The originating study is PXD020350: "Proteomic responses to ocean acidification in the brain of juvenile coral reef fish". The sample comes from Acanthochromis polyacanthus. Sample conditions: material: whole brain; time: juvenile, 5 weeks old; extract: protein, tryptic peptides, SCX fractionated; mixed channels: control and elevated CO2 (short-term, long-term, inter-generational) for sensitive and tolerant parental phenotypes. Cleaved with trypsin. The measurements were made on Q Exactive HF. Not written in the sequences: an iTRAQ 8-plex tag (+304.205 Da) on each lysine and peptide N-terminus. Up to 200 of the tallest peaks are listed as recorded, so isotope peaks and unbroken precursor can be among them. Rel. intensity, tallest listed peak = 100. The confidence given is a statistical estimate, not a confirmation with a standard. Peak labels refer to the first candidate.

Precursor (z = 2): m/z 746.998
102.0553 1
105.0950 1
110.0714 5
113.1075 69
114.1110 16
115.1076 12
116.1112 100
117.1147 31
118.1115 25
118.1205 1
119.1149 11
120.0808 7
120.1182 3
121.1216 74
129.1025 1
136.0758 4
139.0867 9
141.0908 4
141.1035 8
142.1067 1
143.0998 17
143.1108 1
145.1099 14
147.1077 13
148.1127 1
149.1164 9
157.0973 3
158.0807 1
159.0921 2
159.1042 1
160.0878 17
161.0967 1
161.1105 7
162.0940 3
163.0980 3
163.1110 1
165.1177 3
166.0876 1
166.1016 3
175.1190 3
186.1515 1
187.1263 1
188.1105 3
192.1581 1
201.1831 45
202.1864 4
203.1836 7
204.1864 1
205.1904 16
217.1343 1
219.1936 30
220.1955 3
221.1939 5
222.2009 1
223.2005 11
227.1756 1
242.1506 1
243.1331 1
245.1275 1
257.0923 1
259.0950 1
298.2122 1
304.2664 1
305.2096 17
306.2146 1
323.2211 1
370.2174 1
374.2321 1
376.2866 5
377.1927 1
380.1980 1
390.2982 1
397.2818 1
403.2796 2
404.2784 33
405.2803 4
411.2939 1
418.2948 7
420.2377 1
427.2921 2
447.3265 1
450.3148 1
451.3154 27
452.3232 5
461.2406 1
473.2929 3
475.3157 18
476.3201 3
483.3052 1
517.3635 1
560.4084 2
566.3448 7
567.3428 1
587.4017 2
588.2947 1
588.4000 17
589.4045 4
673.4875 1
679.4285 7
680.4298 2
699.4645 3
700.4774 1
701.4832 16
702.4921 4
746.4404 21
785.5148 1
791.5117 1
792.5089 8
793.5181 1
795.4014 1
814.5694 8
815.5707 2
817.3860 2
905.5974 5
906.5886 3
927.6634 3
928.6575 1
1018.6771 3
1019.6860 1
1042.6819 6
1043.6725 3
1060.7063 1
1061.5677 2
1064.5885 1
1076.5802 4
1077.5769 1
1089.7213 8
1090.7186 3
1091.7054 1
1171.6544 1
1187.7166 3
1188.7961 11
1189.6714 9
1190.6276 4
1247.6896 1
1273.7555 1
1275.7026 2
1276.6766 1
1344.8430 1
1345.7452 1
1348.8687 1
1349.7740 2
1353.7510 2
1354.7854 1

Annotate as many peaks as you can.
113.1075  tag reporter
114.1110  tag reporter
115.1076  tag reporter
116.1112  tag reporter
117.1147  tag reporter
118.1115  tag reporter
118.1205  tag reporter
119.1149  tag reporter
120.1182  tag reporter
121.1216  tag reporter
298.2122  internal ALL
305.2096  tag ion
306.2146  tag ion M+1
376.2866  a1
404.2784  b1
405.2803  b1 M+1
411.2939  internal ALLL
447.3265  a2
451.3154  y1
452.3232  y1 M+1
475.3157  b2
476.3201  b2 M+1
560.4084  a3
566.3448  y2
567.3428  y2 M+1
588.4000  b3
589.4045  b3 M+1
673.4875  a4
679.4285  y3
680.4298  y3 M+1
701.4832  b4
702.4921  b4 M+1
792.5089  y4
793.5181  y4 M+1
814.5694  b5
815.5707  b5 M+1
905.5974  y5
927.6634  b6
1018.6771  y6
1019.6860  y6 M+1
1042.6819  b7
1089.7213  y7
1090.7186  y7 M+1

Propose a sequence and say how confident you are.
VALLLLDK
Certainty: 0.99